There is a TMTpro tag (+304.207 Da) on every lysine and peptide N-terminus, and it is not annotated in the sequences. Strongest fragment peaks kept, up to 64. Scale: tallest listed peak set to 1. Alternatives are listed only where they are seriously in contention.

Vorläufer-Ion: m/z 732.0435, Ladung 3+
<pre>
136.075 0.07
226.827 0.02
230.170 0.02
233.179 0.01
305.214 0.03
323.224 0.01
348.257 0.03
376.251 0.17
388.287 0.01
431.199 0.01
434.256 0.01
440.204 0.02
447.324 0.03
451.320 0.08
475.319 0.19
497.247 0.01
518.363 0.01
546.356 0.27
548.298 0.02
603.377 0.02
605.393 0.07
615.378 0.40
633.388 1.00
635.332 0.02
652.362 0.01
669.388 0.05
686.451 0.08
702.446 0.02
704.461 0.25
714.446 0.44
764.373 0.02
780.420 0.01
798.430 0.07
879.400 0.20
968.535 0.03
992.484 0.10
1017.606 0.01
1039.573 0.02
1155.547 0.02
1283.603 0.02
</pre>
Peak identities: 451.320 y1 +K, 669.388 y2 +W(diox), 798.430 y3 +E, 968.535 y5 +GI, 1039.573 y6 +A, 434.256 b1 +E, 548.298 b2 +N, 635.332 b3 +S, 764.373 b4 +E, 879.400 b5 +D, 992.484 b6 +I, 1155.547 b7 +Y, 1283.603 b9 +AG, 652.362 y2-NH3, 780.420 y3-H2O, 136.075 Imm-Y, 305.214 tag ion
Leading candidate: ENSEDIYAGIEW(diox)K [high, 90%]
Mods: dioxidation on W12 | Elemental formula: C85[13C]14H150N18[15N]4O33 | Precursor mass error: -0.0 ppm | Backbone bonds with an ion: 12 of 12 | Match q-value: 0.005 | Stretches of unproven order: none

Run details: Protease for the digest: trypsin. These spectra were measured on Orbitrap Fusion Lumos.